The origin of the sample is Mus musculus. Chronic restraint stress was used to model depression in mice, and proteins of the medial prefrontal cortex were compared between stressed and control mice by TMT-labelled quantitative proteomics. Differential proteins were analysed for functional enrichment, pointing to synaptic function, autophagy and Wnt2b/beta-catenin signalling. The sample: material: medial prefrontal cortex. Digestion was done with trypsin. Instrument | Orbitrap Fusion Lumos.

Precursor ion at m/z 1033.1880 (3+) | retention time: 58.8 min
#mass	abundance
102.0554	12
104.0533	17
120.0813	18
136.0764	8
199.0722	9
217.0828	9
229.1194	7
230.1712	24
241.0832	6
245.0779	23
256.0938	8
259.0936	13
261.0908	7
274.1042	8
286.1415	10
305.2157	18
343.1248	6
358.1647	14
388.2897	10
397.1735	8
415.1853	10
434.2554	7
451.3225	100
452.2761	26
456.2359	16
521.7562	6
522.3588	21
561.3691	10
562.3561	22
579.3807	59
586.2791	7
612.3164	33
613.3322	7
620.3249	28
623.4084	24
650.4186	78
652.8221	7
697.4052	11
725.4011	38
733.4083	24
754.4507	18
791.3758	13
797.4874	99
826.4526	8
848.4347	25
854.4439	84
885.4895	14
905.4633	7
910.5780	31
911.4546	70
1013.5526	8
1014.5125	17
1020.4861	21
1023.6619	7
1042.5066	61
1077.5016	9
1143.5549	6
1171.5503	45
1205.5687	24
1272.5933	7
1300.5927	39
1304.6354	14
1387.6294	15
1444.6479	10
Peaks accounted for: 102.0554 -> imm(E) | 104.0533 -> imm(M) | 120.0813 -> imm(F) | 199.0722 -> internal ES-H2O | 217.0828 -> internal ES | 229.1194 -> internal LD | 241.0832 -> internal EE-H2O | 245.0779 -> internal DE | 256.0938 -> internal ESG-H2O | 259.0936 -> internal EE | 261.0908 -> internal ME | 274.1042 -> internal ESG | 286.1415 -> internal GLD | 305.2157 -> intact tag | 358.1647 -> internal LDE | 415.1853 -> internal EGLD | 451.3225 -> y(1) | 561.3691 -> y(2)-H2O | 562.3561 -> y(2)-NH3 | 579.3807 -> y(2) | 612.3164 -> b(2) | 650.4186 -> y(3) | 697.4052 -> a(3) | 725.4011 -> b(3) | 797.4874 -> y(4) | 826.4526 -> a(4) | 854.4439 -> b(4) | 910.5780 -> y(5) | 1014.5125 -> a(6) | 1023.6619 -> y(6) | 1042.5066 -> b(6) | 1143.5549 -> a(7) | 1171.5503 -> b(7) | 1272.5933 -> a(8) | 1300.5927 -> b(8) | 1387.6294 -> b(9) | 1444.6479 -> b(10)
Sequence: [TMTpro]-FC[Carbamidomethyl]LEGMEESGSEGLDELIFAQK[TMTpro], probability 99%
Chemical formula: C123[13C]14H215N27[15N]4O45S2
Monoisotopic mass: 3096.5281 Da
Error: +4.5 ppm
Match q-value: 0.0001
From protein: Cytosolic non-specific dipeptidase (Cndp2, Q9D1A2)
Location: 160-181
Species: Mus musculus
Measured neutral mass: 3096.542 Da